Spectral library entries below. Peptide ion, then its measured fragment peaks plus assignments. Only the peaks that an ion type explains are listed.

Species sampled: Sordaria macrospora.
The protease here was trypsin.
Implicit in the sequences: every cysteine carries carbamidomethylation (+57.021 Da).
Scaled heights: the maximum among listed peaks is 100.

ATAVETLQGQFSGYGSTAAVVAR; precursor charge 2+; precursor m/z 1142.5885
[
mz=175.119 int=12 "y1"
mz=226.119 int=16 "b3-H2O"
mz=244.131 int=5 "b3"
mz=246.155 int=13 "y2"
mz=315.202 int=7 "a4"
mz=343.197 int=10 "b4"
mz=345.223 int=29 "y3"
mz=401.202 int=5 "TAVE internal"
mz=472.241 int=10 "b5"
mz=515.328 int=11 "y5"
mz=555.274 int=13 "b6-H2O"
mz=573.290 int=5 "b6"
mz=668.352 int=19 "b7-H2O"
mz=686.368 int=6 "b7"
mz=774.443 int=5 "y8"
mz=796.418 int=5 "b8-H2O"
mz=831.462 int=39 "y9"
mz=994.526 int=7 "y10"
mz=1051.553 int=43 "y11"
mz=1138.584 int=55 "y12"
mz=1285.654 int=64 "y13"
mz=1413.684 int=18 "y14"
mz=1453.671 int=4 "b14"
mz=1470.732 int=100 "y15"
mz=1581.756 int=11 "y16-NH3"
mz=1598.789 int=54 "y16"
mz=1941.934 int=17 "y19"
]
How sure: probable

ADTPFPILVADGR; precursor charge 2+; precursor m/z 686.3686
[
mz=120.081 int=6 "immonium F"
mz=175.119 int=4 "y1"
mz=183.149 int=7 "PI-CO internal"
mz=187.071 int=8 "b2"
mz=211.144 int=6 "PI internal"
mz=217.134 int=21 "PF-CO internal"
mz=232.141 int=19 "y2"
mz=245.129 int=12 "PF internal"
mz=288.121 int=4 "b3"
mz=324.228 int=5 "PIL internal"
mz=347.170 int=3 "y3"
mz=418.205 int=8 "y4"
mz=420.751 int=8 "y8++"
mz=514.227 int=3 "b5-H2O"
mz=517.274 int=11 "y5"
mz=584.328 int=3 "y11-H2O++"
mz=630.357 int=20 "y6"
mz=743.439 int=8 "y7"
mz=840.495 int=100 "y8"
mz=987.564 int=14 "y9"
mz=1084.610 int=28 "y10"
]
How sure: secure